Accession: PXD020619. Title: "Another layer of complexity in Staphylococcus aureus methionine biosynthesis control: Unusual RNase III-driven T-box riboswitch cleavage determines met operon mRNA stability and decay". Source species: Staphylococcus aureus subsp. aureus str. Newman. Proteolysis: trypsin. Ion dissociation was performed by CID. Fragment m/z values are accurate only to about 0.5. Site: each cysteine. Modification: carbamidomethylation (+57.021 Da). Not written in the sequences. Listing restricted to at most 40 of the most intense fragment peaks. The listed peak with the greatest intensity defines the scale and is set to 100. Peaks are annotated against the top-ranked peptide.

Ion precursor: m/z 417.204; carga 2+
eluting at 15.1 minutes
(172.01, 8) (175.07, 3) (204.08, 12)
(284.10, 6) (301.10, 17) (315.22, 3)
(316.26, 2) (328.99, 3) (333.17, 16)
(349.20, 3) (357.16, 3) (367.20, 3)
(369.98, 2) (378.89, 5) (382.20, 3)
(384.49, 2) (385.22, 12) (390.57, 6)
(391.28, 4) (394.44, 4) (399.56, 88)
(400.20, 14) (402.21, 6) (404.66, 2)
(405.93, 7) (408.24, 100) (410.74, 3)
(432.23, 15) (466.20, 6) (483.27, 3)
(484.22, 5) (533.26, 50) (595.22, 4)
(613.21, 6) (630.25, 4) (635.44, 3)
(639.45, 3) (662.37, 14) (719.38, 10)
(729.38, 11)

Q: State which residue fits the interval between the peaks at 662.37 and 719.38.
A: The observed gap, 57.01, agrees with the residue mass of glycine (G), 57.02.

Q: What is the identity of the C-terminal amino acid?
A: That is lysine (K).

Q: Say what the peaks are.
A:
  204.08 y2 +GK
  333.17 y3 +E
  432.23 y4 +V
  533.26 y5 +T
  662.37 y6 +E
  719.38 y7 +G
  172.01 b2 +NG
  301.10 b3 +E
  402.21 b4 +T
  630.25 b6 +VE
  315.22 y3-H2O
  284.10 b3-NH3
  385.22 b4-NH3
  483.27 b5-H2O
  484.22 b5-NH3
  613.21 b6-NH3
  408.24 precursor-H2O++

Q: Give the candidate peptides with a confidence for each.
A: NGETVEGK [99%]

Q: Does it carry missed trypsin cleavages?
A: None present.